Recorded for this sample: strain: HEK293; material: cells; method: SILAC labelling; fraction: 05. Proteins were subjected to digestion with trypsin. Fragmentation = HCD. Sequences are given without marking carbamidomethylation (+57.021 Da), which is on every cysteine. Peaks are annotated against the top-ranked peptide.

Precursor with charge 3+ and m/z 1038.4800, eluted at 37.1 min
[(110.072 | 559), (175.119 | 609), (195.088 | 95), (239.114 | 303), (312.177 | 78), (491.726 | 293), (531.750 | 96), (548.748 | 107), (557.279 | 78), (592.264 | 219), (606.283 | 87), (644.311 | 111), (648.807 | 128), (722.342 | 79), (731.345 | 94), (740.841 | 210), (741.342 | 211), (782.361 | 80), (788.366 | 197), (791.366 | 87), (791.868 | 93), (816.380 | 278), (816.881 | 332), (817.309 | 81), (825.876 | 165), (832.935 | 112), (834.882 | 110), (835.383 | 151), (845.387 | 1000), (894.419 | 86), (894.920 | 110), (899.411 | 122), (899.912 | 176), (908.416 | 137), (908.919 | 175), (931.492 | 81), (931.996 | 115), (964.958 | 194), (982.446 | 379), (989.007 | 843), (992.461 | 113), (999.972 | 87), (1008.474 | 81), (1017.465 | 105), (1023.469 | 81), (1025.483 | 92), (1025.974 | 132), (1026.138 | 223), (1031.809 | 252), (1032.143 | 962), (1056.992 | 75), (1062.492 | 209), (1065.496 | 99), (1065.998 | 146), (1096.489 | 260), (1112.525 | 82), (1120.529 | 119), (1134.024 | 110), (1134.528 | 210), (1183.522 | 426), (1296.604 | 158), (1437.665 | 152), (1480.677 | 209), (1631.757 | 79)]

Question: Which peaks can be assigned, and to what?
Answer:
* 110.07 = immonium H
* 175.12 = y1
* 195.09 = HG internal
* 239.11 = b2
* 312.18 = y2
* 491.73 = y10^2
* 548.75 = y11^2
* 557.28 = y5
* 592.26 = y12^2
* 644.31 = y6
* 648.81 = y13^2
* 722.34 = y14^2
* 731.35 = y7
* 788.37 = y8
* 816.38 = y16^2
* 816.88 = y16^2+i
* 845.39 = y9
* 982.45 = y10
* 1096.49 = y11
* 1183.52 = y12
* 1296.60 = y13
* 1631.76 = y16

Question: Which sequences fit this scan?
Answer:
  HTM(ox)HVGRGGDVFGDTSFLSNHGGSSGSTHR [strong]

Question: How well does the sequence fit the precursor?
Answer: The error is +8.5 ppm, given a calculated m/z of 1038.4712.